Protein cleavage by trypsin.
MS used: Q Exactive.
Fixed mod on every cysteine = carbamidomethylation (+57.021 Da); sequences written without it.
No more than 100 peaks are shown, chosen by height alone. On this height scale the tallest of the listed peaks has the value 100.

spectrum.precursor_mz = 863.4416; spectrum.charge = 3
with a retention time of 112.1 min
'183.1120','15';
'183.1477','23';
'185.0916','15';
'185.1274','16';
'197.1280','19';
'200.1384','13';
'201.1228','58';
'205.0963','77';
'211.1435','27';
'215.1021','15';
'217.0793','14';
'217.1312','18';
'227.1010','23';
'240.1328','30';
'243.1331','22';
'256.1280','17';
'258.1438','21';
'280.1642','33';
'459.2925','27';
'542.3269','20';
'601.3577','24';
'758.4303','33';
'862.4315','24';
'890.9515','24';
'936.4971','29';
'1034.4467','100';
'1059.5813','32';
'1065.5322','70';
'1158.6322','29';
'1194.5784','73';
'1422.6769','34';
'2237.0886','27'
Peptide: RSENFESPSPLSVVDSVAIDALGAK (confidence 60%)
Annotation: 459.2925 = y5; 758.4303 = y8; 1059.5813 = y11; 1158.6322 = y12; 1034.4467 = b9; 1065.5322 = b20++; 200.1384 = y2-H2O; 201.1228 = y2-NH3; 258.1438 = y3-NH3